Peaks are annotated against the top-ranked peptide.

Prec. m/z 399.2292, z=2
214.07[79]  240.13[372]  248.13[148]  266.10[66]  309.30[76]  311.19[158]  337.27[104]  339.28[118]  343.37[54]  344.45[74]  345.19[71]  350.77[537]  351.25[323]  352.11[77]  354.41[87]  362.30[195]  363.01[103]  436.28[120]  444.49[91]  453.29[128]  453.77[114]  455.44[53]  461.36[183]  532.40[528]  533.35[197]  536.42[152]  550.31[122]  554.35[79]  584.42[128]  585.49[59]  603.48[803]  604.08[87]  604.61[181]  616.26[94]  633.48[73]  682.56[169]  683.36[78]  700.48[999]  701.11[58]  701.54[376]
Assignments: 362.30 y3 | 461.36 y4 | 532.40 y5 | 603.48 y6 | 700.48 y7 | 350.77 y7^2+ | 266.10 b3 | 337.27 b4 | 436.28 b5 | 550.31 b6 | 345.19 y3-NH3 | 633.48 b7-H2O | 309.30 a4 | 248.13 b3-H2O or y2
Match: PPAAVNTK - 0.99
Molecular formula: C35H60N10O11
Share of listed intensity explained: 54%
Cleavages seen: 6 of 7
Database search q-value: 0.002
Neutral mass: 796.444 Da
Cleavage: one end was not made by the enzyme
Order taken from the database: T7-K8

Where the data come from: The biological material was derived from Arabidopsis thaliana. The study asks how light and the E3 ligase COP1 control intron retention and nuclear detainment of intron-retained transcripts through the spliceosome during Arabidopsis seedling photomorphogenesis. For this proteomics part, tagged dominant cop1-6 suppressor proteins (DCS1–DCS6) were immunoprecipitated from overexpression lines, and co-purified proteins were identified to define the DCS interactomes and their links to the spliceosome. The enzyme used for digestion was trypsin. Instrument: Orbitrap Fusion; fragmentation: HCD. MS2 resolution: low (0.5 m/z tolerance).